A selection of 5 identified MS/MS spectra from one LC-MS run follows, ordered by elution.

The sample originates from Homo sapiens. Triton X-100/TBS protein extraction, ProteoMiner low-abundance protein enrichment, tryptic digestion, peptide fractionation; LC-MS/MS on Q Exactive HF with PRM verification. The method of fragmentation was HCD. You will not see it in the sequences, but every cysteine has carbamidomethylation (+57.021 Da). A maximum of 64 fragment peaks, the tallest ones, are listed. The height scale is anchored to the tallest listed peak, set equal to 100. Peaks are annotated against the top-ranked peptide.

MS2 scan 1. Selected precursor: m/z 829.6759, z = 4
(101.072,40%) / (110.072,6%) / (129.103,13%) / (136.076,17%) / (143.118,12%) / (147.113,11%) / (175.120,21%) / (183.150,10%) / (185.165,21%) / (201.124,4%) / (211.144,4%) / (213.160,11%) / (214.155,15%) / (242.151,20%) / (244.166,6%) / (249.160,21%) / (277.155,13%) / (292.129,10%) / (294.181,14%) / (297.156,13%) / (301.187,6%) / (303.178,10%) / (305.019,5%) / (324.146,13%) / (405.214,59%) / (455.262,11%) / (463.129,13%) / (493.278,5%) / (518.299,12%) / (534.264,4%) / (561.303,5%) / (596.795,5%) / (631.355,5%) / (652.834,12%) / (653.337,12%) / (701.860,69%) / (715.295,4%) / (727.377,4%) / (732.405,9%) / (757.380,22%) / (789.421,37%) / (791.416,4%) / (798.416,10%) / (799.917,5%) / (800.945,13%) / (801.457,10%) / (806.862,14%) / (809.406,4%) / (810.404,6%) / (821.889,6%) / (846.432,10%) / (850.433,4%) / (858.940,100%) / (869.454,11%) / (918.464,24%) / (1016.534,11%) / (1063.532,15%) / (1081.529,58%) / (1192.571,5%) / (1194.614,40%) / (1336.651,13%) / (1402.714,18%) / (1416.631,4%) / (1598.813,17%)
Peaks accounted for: 175.120 = y1, 303.178 = y2, 631.355 = y5, 732.405 = y6, 789.421 = y7, 918.464 = y8, 1081.529 = y9, 1194.614 = y10, 1598.813 = y13, 799.917 = y13^2+, 1063.532 = y9-H2O, 652.834 = y11-H2O^2+, 653.337 = y11-NH3^2+, 850.433 = b14-H2O^2+, 405.214 = internal IYQ, 518.299 = internal IYQI, 101.072 = immonium Q, 136.076 = immonium Y
Putative IDs: {"[Acetyl]-NTEYPVEKLMRDAKIYQIYEGTSQIQR": "90%"}
From protein: Medium-chain specific acyl-CoA dehydrogenase, mitochondrial (ACADM, P11310)
Residues whose order the peaks leave open: N1-K14, I15-Q17, S23-I25

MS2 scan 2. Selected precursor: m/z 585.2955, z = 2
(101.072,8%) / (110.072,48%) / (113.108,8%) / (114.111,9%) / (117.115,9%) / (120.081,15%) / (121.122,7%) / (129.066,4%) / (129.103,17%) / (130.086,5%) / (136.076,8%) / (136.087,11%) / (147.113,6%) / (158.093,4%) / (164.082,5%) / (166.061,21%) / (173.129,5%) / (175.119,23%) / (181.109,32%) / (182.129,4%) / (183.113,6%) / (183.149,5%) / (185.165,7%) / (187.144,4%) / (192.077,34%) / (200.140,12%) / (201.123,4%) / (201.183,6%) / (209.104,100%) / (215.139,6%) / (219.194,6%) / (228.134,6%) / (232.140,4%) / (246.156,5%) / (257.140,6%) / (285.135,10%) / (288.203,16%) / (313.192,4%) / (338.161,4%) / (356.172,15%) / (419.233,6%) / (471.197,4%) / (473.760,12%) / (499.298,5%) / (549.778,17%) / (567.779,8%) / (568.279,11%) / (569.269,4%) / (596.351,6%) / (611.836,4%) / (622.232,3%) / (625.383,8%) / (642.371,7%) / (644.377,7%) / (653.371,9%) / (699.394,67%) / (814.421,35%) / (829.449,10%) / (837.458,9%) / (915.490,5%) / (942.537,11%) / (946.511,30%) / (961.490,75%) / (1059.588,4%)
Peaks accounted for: 175.119 = y1, 246.156 = y2, 642.371 = y5, 699.394 = y6, 814.421 = y7, 961.490 = y8, 549.778 = y9^2+, 209.104 = b2, 356.172 = b3, 471.197 = b4, 158.093 = y1-NH3, 338.161 = b3-H2O, 181.109 = a2, 257.140 = internal HF-CO, 285.135 = internal HF, 110.072 = immonium H, 120.081 = immonium F
Putative IDs: {"AHFDGPWIAR": "99%"}
From protein: Unconventional myosin-VI (MYO6, Q9UM54)
Residues whose order the peaks leave open: P6-I8

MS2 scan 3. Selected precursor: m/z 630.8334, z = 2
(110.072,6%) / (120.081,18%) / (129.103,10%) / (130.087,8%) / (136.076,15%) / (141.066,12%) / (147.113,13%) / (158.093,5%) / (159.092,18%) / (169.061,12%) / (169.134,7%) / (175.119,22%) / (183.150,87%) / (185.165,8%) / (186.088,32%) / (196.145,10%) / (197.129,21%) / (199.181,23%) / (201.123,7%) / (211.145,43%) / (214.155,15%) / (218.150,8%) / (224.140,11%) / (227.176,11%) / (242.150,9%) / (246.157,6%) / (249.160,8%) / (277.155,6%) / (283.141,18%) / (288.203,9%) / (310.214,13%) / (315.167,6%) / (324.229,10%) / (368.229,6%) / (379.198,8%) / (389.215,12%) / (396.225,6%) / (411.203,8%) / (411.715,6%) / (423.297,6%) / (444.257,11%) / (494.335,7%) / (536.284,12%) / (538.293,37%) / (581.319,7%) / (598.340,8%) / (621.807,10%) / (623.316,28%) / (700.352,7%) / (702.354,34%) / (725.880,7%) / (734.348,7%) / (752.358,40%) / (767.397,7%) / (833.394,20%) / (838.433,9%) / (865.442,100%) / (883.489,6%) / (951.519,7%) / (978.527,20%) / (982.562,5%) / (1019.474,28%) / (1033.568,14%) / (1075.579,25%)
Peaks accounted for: 147.113 = y1, 218.150 = y2, 389.215 = y4, 536.284 = y5, 623.316 = y6, 752.358 = y7, 865.442 = y8, 978.527 = y9, 1075.579 = y10, 538.293 = y10^2+, 186.088 = b2, 283.141 = b3, 396.225 = b4, 129.103 = y1-H2O, 130.087 = y1-NH3, 201.123 = y2-NH3, 315.167 = y3-NH3, 734.348 = y7-H2O, 169.061 = b2-NH3, 379.198 = b4-NH3, 158.093 = a2, 368.229 = a4, 183.150 = internal PI-CO, 199.181 = internal IL-CO, 211.145 = internal PI, 227.176 = internal IL, 324.229 = internal PIL, 120.081 = immonium F
Putative IDs: {"ANPILESFGNAK": "99%"}
From protein: Myosin-10 (MYH10, P35580)
Residues whose order the peaks leave open: A1-N2, G9-N10

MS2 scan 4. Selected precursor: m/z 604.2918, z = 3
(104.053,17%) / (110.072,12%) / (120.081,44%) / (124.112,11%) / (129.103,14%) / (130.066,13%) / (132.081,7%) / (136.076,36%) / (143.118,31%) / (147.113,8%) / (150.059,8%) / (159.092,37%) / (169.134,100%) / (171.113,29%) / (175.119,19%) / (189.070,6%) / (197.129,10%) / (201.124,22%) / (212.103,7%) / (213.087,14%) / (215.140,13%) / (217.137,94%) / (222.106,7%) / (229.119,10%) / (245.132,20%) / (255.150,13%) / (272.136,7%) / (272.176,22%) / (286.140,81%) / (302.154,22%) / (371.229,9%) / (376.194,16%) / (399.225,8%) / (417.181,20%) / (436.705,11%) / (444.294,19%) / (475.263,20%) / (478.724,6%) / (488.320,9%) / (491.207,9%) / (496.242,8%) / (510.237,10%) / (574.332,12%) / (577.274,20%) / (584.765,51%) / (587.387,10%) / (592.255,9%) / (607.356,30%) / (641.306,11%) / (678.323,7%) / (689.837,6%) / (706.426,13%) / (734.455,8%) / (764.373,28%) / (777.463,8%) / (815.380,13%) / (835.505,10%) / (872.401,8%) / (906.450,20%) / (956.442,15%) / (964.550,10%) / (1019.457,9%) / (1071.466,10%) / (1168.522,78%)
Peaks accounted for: 150.059 = y1, 491.207 = y4, 592.255 = y5, 956.442 = y9, 478.724 = y9^2+, 1071.466 = y10, 1168.522 = y11, 584.765 = y11^2+, 641.306 = y12^2+, 245.132 = b2, 302.154 = b3, 217.137 = a2, 286.140 = internal GLD, 399.225 = internal GLDL, 417.181 = internal MGLD, 577.274 = internal PDGGHL, 104.053 = immonium M, 110.072 = immonium H, 120.081 = immonium F
Putative IDs: {"IMGLDLPDGGHLTHGFM": "99%"}
From protein: Serine hydroxymethyltransferase, cytosolic (SHMT1, P34896)
Residues whose order the peaks leave open: I1-M2, L4-D5, G9-L12, H14-F16

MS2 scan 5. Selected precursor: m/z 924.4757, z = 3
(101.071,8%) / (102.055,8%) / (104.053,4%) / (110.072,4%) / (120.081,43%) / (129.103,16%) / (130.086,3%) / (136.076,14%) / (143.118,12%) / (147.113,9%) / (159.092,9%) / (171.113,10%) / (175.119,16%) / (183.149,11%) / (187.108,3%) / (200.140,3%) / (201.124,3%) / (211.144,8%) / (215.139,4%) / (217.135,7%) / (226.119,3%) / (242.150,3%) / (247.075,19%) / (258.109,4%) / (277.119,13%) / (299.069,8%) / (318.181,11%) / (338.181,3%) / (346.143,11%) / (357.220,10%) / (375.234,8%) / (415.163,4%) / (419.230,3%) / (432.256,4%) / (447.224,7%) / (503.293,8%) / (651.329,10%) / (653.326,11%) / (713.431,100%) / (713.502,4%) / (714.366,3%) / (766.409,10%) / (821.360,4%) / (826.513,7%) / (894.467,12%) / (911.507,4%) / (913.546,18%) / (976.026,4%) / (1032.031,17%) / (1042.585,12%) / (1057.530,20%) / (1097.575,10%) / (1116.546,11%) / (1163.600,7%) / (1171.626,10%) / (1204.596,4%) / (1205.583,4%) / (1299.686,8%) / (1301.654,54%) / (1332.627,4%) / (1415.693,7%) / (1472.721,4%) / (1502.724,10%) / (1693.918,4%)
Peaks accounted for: 175.119 = y1, 432.256 = y4, 503.293 = y5, 713.431 = y7, 357.220 = y7^2+, 826.513 = y8, 913.546 = y9, 1042.585 = y10, 1171.626 = y11, 1299.686 = y12, 1693.918 = y16, 911.507 = y17^2+, 976.026 = y18^2+, 1097.575 = y20^2+, 171.113 = b2, 318.181 = b3, 447.224 = b4, 821.360 = b7, 1472.721 = b13, 143.118 = a2, 419.230 = a4, 183.149 = internal PI-CO, 201.124 = internal SI, 211.144 = internal PI, 242.150 = internal IQ, 258.109 = internal QE, 277.119 = internal FE, 101.071 = immonium Q, 102.055 = immonium E, 104.053 = immonium M, 120.081 = immonium F, 159.092 = immonium W
Putative IDs: {"GIFEMGWEKPSPIQEESIPIALSGR": "99%"}
From protein: Probable ATP-dependent RNA helicase DDX6 (DDX6, P26196)
Residues whose order the peaks leave open: G1-I2, G6-W7, P10-I13, P19-I20, L22-G24